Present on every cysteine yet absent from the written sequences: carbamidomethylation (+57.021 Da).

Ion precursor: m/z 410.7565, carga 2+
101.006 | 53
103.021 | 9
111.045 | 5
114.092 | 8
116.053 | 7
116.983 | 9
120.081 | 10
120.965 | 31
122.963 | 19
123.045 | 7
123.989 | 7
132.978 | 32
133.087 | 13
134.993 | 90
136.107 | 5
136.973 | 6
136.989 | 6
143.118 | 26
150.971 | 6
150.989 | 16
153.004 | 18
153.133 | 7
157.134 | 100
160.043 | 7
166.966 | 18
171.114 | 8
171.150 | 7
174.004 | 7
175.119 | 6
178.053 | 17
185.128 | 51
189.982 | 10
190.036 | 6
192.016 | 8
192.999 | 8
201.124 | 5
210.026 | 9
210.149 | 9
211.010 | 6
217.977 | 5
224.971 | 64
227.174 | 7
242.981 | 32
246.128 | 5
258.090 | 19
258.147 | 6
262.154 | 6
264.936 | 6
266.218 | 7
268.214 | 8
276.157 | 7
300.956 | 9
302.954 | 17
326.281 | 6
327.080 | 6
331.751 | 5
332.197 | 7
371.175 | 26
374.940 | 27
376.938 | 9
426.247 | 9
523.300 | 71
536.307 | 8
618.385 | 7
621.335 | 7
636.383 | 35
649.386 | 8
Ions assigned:
- y1 +K[Label:13C(6)], 153.133
- y2 +I, 266.218
- y3 +C, 426.247
- y4 +P, 523.300
- y4²⁺, 262.154
- y5 +L, 636.383
- b2 +AI, 185.128
- y1-NH3, 136.107
- a2, 157.134
- int(LPC), 371.175
Shortlist: {"AILPCIK[Label:13C(6)]": "favoured, 80%", "AIIPCIK[Label:13C(6)]": "outside chance, 20%"}
Observed mass: 819.498 Da

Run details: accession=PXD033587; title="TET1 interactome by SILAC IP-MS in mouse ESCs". Sample from Mus musculus. Sample details: material: embryonic stem cells; silac mix: Tet1 FLAG IP (light) vs empty vector IP (heavy). The enzyme used for digestion was trypsin. Acquired on LTQ Orbitrap Velos with HCD.